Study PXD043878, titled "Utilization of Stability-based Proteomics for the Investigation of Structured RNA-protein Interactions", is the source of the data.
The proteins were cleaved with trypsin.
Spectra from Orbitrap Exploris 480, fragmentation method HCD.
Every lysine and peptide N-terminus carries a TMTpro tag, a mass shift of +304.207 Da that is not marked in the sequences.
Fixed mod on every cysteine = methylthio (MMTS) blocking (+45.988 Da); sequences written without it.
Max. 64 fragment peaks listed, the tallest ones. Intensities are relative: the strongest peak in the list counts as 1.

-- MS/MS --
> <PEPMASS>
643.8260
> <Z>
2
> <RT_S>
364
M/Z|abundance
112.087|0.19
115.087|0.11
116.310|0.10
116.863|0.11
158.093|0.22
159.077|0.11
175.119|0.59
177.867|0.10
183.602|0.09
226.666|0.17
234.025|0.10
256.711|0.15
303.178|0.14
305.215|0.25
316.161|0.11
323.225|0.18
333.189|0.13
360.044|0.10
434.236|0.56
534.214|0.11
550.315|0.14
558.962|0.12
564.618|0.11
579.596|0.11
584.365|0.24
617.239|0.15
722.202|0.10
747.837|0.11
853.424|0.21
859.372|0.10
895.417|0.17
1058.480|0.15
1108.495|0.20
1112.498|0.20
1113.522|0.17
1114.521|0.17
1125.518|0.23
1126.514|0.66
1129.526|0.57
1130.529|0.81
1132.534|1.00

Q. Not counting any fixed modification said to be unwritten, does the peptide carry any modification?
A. No reportable modification.

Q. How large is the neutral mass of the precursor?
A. Subtract 1.00728 from the m/z and multiply the result by 2: 1285.637 Da.

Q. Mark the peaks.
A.
y1+: 175.119
y3+: 333.189
y4+: 434.236
y9+: 895.417
b3+: 550.315
b6+: 853.424
y1-NH3+: 158.093
y3-NH3+: 316.161
imm(R-NH3): 112.087
whole tag: 305.215

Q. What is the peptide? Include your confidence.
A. {"SSASSETGTR": "99%"}

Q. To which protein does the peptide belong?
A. Scaffold attachment factor B1 (SAFB, Q15424), residues 20 to 29.